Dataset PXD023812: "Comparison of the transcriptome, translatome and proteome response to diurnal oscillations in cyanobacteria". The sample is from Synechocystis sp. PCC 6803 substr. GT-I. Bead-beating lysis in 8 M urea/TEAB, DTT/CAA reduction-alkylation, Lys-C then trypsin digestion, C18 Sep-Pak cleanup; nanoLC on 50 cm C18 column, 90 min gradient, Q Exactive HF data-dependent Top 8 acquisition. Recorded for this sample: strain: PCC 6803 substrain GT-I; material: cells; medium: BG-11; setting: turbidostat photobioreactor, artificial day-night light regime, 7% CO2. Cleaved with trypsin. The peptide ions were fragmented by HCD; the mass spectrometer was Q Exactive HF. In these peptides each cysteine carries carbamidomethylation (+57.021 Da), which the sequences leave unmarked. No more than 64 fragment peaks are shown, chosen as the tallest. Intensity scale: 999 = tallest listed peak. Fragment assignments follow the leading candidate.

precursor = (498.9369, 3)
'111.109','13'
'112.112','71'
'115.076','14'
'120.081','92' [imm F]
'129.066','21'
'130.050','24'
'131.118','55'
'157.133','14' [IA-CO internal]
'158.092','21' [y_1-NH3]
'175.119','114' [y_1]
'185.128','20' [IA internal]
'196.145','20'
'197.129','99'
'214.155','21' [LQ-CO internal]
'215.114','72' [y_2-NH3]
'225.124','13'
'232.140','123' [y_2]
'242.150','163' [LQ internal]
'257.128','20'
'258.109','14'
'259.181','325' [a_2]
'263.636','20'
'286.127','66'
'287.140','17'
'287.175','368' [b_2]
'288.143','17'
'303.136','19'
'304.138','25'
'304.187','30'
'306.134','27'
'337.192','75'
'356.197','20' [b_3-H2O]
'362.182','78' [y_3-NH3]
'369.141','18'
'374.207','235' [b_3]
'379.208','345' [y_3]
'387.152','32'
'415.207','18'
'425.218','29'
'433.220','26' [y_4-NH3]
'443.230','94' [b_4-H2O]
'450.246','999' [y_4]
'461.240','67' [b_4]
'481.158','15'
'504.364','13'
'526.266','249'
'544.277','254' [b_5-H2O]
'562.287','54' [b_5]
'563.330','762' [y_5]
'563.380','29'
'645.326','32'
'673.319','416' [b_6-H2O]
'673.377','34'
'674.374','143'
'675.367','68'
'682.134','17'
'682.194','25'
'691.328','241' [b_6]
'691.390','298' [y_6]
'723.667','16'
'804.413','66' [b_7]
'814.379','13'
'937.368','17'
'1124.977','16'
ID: (+26)-FLSSTELQIAFGR [90%]
Mass error: +0.7 ppm
Protein: C-phycocyanin alpha subunit (cpcA, Q54715)
Residues: 18-30
Species: Synechocystis sp.
Observed mass: 1493.789 Da
Residues whose order the peaks leave open: F1-L2